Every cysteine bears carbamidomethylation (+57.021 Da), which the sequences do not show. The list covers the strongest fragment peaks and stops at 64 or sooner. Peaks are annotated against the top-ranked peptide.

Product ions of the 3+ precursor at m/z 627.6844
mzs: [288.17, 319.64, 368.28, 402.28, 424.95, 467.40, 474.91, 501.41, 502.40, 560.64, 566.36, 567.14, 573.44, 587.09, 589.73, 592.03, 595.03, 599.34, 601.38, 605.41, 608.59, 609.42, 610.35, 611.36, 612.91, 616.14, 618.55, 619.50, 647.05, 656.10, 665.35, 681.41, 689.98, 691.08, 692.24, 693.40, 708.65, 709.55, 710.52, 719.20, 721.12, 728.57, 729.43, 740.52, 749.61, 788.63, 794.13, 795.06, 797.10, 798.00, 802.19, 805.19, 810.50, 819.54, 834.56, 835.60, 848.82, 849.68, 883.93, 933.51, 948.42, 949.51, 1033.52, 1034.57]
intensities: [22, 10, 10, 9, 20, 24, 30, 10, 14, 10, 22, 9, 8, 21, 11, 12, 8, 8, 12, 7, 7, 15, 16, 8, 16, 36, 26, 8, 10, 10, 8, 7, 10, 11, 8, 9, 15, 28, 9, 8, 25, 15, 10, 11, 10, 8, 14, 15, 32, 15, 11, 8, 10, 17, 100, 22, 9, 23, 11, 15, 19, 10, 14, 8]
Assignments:
402.28: y4
501.41: y5
424.95: y8^2+
656.10: y12^2+
1033.52: b10
691.08: b13^2+
797.10: b15^2+
1034.57: b10 isotope
Ranking:
1. LASLADHPIDLPHVIGGR (99%)
Precursor error: +2.4 ppm
Matched intensity: 12%
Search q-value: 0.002
Specificity: one end was not made by the enzyme

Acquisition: The specimen is from Mycobacterium tuberculosis variant bovis BCG. The digestion used trypsin. Spectrometer: LTQ Orbitrap Velos Pro. Expect fragment mass errors of up to 0.5 m/z.